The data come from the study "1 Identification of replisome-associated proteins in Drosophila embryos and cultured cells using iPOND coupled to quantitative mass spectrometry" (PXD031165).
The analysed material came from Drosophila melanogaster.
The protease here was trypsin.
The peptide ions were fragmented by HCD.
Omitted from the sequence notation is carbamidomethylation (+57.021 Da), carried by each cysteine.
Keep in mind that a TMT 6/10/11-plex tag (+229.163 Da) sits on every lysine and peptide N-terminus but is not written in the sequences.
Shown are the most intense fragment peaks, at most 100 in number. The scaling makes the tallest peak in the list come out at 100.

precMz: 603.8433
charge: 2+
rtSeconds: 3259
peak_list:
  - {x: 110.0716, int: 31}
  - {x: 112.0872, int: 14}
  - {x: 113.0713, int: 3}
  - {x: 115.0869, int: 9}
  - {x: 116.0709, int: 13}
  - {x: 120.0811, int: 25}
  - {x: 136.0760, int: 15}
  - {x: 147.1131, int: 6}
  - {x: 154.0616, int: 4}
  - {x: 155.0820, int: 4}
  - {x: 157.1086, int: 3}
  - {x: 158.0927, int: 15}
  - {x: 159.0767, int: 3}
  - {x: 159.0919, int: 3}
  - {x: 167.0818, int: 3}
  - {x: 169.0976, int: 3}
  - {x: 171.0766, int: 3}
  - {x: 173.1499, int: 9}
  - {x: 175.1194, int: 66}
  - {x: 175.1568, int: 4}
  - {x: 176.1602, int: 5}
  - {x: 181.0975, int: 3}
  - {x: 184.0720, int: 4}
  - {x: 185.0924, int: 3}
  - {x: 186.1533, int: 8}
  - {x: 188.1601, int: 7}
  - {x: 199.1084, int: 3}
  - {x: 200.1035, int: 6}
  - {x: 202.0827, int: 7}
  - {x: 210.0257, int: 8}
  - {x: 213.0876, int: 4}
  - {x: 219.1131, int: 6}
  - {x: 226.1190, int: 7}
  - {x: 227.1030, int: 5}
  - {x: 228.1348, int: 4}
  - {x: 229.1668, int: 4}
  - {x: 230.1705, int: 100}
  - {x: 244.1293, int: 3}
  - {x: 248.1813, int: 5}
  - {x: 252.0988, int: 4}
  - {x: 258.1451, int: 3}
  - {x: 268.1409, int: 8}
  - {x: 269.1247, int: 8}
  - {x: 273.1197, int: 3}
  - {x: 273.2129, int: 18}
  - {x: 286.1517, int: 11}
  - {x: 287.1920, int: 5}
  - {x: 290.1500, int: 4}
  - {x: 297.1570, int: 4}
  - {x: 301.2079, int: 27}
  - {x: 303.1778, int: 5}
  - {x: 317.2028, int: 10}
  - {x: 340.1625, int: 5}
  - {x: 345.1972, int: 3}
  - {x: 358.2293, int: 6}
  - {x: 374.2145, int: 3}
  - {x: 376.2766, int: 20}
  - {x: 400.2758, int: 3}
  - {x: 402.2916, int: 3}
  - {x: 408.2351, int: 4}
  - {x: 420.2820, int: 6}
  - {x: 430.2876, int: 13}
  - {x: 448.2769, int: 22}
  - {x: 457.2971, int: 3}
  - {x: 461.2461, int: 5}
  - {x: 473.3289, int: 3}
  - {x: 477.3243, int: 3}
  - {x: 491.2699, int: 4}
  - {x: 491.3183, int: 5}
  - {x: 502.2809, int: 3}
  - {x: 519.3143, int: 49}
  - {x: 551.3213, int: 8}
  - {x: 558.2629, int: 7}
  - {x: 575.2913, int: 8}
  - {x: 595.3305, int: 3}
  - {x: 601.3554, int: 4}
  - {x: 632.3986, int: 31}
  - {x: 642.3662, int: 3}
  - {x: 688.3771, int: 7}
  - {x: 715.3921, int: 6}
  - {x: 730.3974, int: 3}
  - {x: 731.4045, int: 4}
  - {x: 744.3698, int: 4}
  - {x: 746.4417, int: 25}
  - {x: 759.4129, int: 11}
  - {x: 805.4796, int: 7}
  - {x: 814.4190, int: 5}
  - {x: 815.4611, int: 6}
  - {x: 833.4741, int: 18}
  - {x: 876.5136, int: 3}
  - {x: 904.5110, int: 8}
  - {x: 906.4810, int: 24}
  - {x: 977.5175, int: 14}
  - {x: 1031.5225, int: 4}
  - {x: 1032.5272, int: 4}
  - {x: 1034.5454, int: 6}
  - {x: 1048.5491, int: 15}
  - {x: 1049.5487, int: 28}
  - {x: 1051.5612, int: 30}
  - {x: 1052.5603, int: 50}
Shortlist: {"AFAINSAQR": "near certain, 99%"}
Modified residues: only the fixed ones | Molecular formula: C50[13C]4H88N15[15N]O15 | Monoisotopic mass: 1205.6720 Da | Error: +0.1 ppm | Share of listed intensity explained: 51% | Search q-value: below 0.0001 | Protein's organism: Drosophila melanogaster | Neutral mass: 1205.672 Da | Order not fixed by the main ion series: none
Peak identities: 112.0872 is immonium R-17, 120.0811 is immonium F, 157.1086 is y1-18, 158.0927 is y1-17, 175.1194 is y1, 230.1705 is whole tag, 273.1197 is internal NSA, 273.2129 is a1, 286.1517 is y2-17, 301.2079 is b1, 303.1778 is y2, 374.2145 is y3, 420.2820 is a2, 448.2769 is b2, 461.2461 is y4, 491.3183 is a3, 519.3143 is b3, 558.2629 is y5-17, 575.2913 is y5, 595.3305 is prec-17^2, 632.3986 is b4, 688.3771 is y6, 746.4417 is b5, 759.4129 is y7, 805.4796 is a6, 815.4611 is b6-18, 833.4741 is b6, 876.5136 is a7, 904.5110 is b7, 906.4810 is y8